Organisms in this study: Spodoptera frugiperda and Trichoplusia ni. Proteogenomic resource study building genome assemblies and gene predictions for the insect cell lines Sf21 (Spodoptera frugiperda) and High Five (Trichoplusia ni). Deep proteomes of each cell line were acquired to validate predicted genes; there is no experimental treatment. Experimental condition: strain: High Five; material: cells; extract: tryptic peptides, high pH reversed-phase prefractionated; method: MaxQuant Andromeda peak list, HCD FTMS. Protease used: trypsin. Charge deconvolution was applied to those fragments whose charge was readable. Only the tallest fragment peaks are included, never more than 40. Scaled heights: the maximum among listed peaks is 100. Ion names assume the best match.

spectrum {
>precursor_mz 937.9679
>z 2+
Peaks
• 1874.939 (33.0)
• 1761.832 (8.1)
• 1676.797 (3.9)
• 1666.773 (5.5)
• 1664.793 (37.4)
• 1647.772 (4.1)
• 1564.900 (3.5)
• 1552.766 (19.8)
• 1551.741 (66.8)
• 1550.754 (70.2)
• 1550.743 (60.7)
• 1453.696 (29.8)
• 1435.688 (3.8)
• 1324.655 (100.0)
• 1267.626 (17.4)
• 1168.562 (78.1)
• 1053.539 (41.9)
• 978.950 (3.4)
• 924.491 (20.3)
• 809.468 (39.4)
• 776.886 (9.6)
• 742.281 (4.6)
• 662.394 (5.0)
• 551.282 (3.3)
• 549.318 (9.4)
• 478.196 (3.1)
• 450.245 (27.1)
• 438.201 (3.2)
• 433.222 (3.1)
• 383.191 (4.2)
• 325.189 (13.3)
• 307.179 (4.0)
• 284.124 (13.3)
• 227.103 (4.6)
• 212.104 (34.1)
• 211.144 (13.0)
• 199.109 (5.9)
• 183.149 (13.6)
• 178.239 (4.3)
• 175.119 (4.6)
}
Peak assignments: y1 175.12, y3 450.25, y4 549.32, y5 662.39, y6 809.47, y7 924.49, y8 1053.54, y9 1168.56, y10 1267.63, y11 1324.66, y12 1453.70, y13 1550.75, y14 1664.79, y15 1761.83, b2 211.14, b3 325.19, b5 551.28, y3-NH3 433.22, y12-H2O 1435.69, y14-NH3 1647.77, b3-H2O 307.18, a2 183.15, parent 1874.94, internal-PE-CO 199.11, internal-PN 212.10, internal-PE 227.10, internal-PEG 284.12, internal-PEGV 383.19, internal-PNPE 438.20
Match: LPNPEGVDEDFLVFQR (99%)
PTMs: none; Elemental formula: C85H127N21O27; Calculated mass: 1873.9210 Da; Precursor mass error: +0.1 ppm; Cleavages seen: 14 of 15; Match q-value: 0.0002